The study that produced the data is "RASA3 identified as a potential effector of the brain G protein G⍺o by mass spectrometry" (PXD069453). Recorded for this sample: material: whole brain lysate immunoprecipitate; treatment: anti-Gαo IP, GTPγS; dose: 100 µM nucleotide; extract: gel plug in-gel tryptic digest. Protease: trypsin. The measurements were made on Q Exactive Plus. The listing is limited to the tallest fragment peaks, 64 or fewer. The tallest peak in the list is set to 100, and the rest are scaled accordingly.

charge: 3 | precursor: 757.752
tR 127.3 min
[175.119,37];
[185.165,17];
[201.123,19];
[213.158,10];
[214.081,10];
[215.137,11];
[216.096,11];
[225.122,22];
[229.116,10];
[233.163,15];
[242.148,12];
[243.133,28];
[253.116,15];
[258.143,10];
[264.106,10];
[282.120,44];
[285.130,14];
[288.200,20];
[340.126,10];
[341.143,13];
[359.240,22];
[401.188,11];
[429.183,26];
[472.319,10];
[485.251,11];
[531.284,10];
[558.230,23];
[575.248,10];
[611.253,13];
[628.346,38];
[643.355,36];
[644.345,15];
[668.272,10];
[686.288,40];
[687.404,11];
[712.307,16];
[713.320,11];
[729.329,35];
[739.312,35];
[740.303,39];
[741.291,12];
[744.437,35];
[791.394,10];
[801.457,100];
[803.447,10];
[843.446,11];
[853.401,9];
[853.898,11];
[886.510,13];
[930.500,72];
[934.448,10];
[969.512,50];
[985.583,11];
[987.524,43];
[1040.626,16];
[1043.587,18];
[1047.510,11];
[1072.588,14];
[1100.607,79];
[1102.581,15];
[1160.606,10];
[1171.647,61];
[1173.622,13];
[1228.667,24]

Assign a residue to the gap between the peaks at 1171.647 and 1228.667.
The distance between the peaks is 57.020, which fits the residue mass of glycine (G), 57.021.

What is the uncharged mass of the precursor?
Mass (neutral) 2270.234 Da, computed as (m/z − 1.00728) × 3.

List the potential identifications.
RAGSATVLSGSIAGLEGGSQLALR
Confidence in the match: 0.99

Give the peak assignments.
y1 +R 175.12
y2 +L 288.20
y3 +A 359.24
y7 744.44
y8 +G 801.46
y9 +E 930.50
y10 +L 1043.59
b7 643.36
b11 987.52
b12 +I 1100.61
b13 +A 1171.65
b14 +G 1228.67
b11-18 969.51
internal TV 201.12
internal LE-28 215.14
internal SQ 216.10
internal LE-18 225.12
internal LE 243.13

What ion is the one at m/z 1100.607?
m/z 1100.607 corresponds to b12, i.e. the first 12 residues (RAGSATVLSGSI), charge 1+.